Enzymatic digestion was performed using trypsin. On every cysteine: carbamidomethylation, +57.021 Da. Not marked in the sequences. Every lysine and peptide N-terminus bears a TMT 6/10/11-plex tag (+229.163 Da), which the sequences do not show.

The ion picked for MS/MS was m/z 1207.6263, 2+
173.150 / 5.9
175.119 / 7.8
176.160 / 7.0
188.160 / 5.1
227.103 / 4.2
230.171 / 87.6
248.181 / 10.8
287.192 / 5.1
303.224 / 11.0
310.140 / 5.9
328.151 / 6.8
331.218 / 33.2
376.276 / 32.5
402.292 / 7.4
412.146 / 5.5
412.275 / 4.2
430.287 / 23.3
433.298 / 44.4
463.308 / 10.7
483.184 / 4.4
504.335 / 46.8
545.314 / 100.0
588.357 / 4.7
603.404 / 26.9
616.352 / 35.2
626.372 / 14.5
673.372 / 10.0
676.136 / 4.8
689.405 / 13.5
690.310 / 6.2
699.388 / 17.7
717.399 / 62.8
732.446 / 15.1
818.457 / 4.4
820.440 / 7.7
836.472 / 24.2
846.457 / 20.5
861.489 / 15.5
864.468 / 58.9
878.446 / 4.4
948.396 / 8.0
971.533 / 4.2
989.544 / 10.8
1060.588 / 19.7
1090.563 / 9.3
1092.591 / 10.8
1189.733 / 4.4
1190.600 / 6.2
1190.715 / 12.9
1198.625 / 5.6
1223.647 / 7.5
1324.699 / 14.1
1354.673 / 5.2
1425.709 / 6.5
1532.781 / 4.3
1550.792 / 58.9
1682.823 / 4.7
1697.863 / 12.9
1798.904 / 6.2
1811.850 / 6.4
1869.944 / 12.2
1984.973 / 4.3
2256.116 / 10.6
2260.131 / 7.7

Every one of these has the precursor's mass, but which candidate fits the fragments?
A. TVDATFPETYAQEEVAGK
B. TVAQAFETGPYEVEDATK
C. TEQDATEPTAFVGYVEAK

A (TVDATFPETYAQEEVAGK).

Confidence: very strong, 99%
Ions assigned: 545.31 b3; 230.17 intact tag; 717.40 b5; 864.47 b6; 1550.79 y12; 504.34 y3; 433.30 y2; 616.35 b4; 331.22 b1; 376.28 y1; 603.40 y4; 836.47 a6; 430.29 b2; 846.46 b6-H2O; 1060.59 y8; 699.39 b5-H2O; 861.49 y6; 732.45 y5; 1324.70 y10; 689.41 a5; 1697.86 y13; 1869.94 y15; 303.22 a1; 989.54 y7; 1090.56 b8; 1223.65 y9; 402.29 a2; 328.15 internal-PET; 1425.71 b11; 1811.85 b14; 690.31 internal-PETYAQ; 1798.90 y14; 310.14 internal-PET-H2O; 1198.63 precursor-H2O(2+); 1354.67 b10; 588.36 a4; 1682.82 b13; 1984.97 y16; 1532.78 y12-H2O; 412.28 b2-H2O; 971.53 y7-H2O; 227.10 internal-PE